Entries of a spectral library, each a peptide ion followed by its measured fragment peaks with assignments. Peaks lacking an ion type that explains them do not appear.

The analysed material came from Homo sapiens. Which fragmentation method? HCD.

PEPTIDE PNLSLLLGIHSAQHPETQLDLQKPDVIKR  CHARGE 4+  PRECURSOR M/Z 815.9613
727.448=100.0 = y6
212.104=72.1 = b2
515.368=38.9 = y4
890.505=28.3 = y15 2+
325.187=24.7 = b3
175.120=23.1 = y1
855.545=18.7 = y7
1096.687=15.8 = y9
983.602=15.1 = y8
394.210=13.4 = b4-H2O
110.072=10.3 = imm. H
1102.100=10.1 = y19 2+
638.392=9.9 = b6
684.318=9.9 = int. PETQLD
1211.713=9.7 = y10
950.540=9.7 = y25 3+
979.555=9.6 = y26 3+
875.153=9.2 = y23 3+
837.451=9.0 = y22 3+
412.220=8.3 = b4
314.208=8.3 = int. LSL
912.847=8.1 = y24 3+
395.196=8.1 = b4-NH3
621.368=7.6 = b6-NH3
508.284=7.2 = b5-NH3
525.302=7.1 = b5
184.109=7.0 = a2
507.293=7.0 = b5-H2O
296.197=6.9 = int. LSL-H2O
548.848=6.8 = y9 2+
1170.634=6.6 = y20 2+
959.044=6.6 = y16 2+
1324.783=6.5 = y11
1780.010=6.2 = y15
Est. probability: 99%